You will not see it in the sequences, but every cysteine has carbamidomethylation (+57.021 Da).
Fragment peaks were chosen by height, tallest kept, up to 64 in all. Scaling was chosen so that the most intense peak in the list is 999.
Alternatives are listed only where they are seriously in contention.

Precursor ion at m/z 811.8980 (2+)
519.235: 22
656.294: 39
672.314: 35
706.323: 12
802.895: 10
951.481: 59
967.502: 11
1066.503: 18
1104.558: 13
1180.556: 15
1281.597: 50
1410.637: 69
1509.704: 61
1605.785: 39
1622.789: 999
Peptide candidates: {"IVETNDPVVHQDEK": 0.99}
Mods: none; Formula: C69H111N19O26; Precursor error: -8.2 ppm; Explained intensity: 96%; Cleavages seen: 8 of 13; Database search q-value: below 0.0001; From protein: Major facilitator superfamily (MFS) profile domain-containing protein (PDIGIT_LOCUS361, A0A9W4U451); Taxon: Periconia digitata; Precursor neutral mass: 1621.781 Da
Identified fragments:
| m/z | ion |
|---|---|
| 519.235 | y4 |
| 656.294 | y5 |
| 672.314 | b6 |
| 802.895 | precursor-H2O 2+ |
| 951.481 | y8 |
| 967.502 | b9 |
| 1066.503 | y9 |
| 1104.558 | b10 |
| 1180.556 | y10 |
| 1281.597 | y11 |
| 1410.637 | y12 |
| 1509.704 | y13 |
| 1622.789 | precursor |

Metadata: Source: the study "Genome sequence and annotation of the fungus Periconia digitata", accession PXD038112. The sample was obtained from Periconia digitata. The sample: strain: Y3 (CNCM I-4278); material: mycelium. Proteins were proteolysed with trypsin. Instrument | timsTOF Pro.